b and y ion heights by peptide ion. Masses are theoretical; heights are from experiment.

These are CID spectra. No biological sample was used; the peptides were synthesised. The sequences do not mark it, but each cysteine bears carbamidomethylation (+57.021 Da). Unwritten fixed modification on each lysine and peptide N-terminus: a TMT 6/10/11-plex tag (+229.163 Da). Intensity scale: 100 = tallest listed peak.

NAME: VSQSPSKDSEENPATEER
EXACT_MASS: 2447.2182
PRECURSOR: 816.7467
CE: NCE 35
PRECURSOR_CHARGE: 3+
mass/charge,relative abundance,annotation
1632.848,1,b11
1287.731,4,b8
1276.529,7,y11
1172.704,5,b7
1161.502,43,y10
1137.561,41,b17++
1073.039,37,b16++
1060.501,51,y17++
1016.985,3,y16++
1008.518,19,b15++
957.994,17,b14++
952.955,18,y15++
945.427,15,y8
922.476,6,b13++
909.439,32,y14++
873.949,71,b12++
860.913,6,y13++
752.406,38,b10++
728.414,4,b5
702.342,27,y6
687.885,13,b9++
644.369,100,b8++
638.768,3,y11++
631.361,19,b4
605.289,4,y5
586.856,17,b7++
581.255,3,y10++
544.329,15,b3
537.739,2,y9++
534.252,6,y4
473.217,3,y8++
433.204,5,y3
416.271,8,b2
408.696,2,y7++
329.239,13,b1
304.162,20,y2

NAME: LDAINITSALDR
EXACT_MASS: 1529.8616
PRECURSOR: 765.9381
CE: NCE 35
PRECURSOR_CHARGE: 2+
mass/charge,relative abundance,annotation
1356.757,44,b11
1241.730,6,b10
1188.622,38,y11
1128.646,8,b9
1073.595,91,y10
1057.609,7,b8
1002.558,20,y9
970.577,21,b7
889.474,35,y8
869.529,34,b6
775.431,8,y7
756.445,48,b5
662.347,17,y6
642.402,30,b4
561.299,8,y5
529.318,36,b3
501.783,4,y9++
474.267,4,y4
458.281,100,b2
445.241,1,y8++
403.230,2,y3
343.254,18,b1
290.146,1,y2

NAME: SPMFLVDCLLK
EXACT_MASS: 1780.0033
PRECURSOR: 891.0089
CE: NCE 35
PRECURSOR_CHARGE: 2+
mass/charge,relative abundance,annotation
1464.816,70,y10
1405.742,21,b10
1367.763,5,y9
1292.658,16,b9
1236.722,18,y8
1179.574,10,b8
1089.654,34,y7
1019.543,84,b7
976.570,44,y6
904.516,18,b6
805.448,42,b5
762.474,100,y4
732.911,6,y10++
692.364,38,b4
602.444,10,y3
545.295,14,b3
489.360,25,y2
488.789,2,y6++
376.276,37,y1
317.202,22,b1

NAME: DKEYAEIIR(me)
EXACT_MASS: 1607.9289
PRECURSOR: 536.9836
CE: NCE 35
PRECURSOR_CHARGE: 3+
mass/charge,relative abundance,annotation
1264.746,1,y8
1194.641,1,b6
907.488,3,y7
778.446,12,y6
710.908,42,b8++
702.455,3,b2
654.366,91,b7++
632.877,44,y8++
615.382,8,y5
597.824,100,b6++
544.345,3,y4
497.784,14,b4++
416.252,37,b3++
415.303,12,y3
351.731,6,b2++
345.197,14,b1
302.219,2,y2
189.135,15,y1